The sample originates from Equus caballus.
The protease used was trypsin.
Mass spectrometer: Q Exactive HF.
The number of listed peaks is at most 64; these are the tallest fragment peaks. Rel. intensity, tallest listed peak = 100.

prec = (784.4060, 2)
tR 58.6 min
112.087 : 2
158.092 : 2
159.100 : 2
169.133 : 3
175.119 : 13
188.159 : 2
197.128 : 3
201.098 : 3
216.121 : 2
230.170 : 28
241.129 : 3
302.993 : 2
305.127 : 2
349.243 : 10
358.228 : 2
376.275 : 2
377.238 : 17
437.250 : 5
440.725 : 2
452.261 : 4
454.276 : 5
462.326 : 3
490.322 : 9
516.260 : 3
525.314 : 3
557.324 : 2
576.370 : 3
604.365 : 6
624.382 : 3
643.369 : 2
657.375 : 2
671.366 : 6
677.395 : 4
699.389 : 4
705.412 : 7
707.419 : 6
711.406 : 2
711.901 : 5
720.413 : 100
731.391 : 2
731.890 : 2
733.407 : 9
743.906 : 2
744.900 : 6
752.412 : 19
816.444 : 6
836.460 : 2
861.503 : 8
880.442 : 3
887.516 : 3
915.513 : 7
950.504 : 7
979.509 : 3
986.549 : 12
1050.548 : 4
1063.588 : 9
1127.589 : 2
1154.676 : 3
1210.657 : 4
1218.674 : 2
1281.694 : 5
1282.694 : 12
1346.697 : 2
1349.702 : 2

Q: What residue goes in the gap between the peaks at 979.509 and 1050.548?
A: Taking the difference yields 71.039, in agreement with alanine (A), residue mass 71.037.

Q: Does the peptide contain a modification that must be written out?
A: Yes. Modification entry: a TMT 6/10/11-plex tag on the N-terminus, oxidation on M5 and oxidation on M10.

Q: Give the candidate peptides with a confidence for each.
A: (tmt)-FLNEM(ox)VAPVM(ox)R
Probability correct: 99%

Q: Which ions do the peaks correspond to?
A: imm. R-NH3 at 112.087, y1-NH3+ at 158.092, y1+ at 175.119, tag ion at 230.170, y2-NH3+ at 305.127, a1+ at 349.243, b1+ at 377.238, y4-CH4SO+ at 454.276, a2+ at 462.326, b2+ at 490.322, y5-CH4SO+ at 525.314, a3+ at 576.370, b3+ at 604.365, y6-CH4SO+ at 624.382, a4+ at 705.412, b4+ at 733.407, precursor-CH4SO++ at 752.412, b5-CH4SO+ at 816.444, b5+ at 880.442, b6-CH4SO+ at 915.513, b6+ at 979.509, b7-CH4SO+ at 986.549, b7+ at 1050.548, y10-CH4SO+ at 1127.589